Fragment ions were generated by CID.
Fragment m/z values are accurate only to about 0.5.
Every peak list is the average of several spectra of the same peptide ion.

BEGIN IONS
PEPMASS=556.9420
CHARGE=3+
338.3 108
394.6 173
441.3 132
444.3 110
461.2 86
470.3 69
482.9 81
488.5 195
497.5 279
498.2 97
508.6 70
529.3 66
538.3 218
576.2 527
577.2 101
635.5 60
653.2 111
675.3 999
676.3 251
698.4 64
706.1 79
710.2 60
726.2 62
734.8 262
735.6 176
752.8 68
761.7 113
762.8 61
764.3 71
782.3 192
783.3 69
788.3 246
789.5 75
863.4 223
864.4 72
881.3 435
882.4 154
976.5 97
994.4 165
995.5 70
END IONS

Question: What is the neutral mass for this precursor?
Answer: (m/z − 1.00728) × 3 = 1667.804 Da.

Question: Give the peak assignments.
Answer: 461.2 [y(4)] | 576.2 [y(5)] | 675.3 [y(6)] | 338.3 [y(6) 2+] | 788.3 [y(7)] | 394.6 [y(7) 2+] | 444.3 [y(8) 2+] | 508.6 [y(9) 2+] | 734.8 [y(13) 2+] | 653.2 [b(6)] | 782.3 [b(7)] | 881.3 [b(8)] | 441.3 [b(8) 2+] | 994.4 [b(9)] | 498.2 [b(9) 2+] | 761.7 [b(14) 2+] | 764.3 [b(7)-H2O] | 538.3 [b(10)-H2O 2+] | 752.8 [b(14)-H2O 2+] | 577.2 [y(5) isotope] | 676.3 [y(6) isotope] | 783.3 [b(7) isotope] | 882.4 [b(8) isotope] | 995.5 [b(9) isotope]

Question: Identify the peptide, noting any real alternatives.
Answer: AETFGFEVIVDDAQK
ID confidence: 99%

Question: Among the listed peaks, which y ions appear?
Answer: y4, y5, y6, y7, y8, y9 and y13.

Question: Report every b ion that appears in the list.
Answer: b6, b7, b8, b9 and b14.

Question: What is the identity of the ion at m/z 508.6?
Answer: At m/z 508.6: y(9) 2+, corresponding to the last 9 residues (EVIVDDAQK), charge 2+.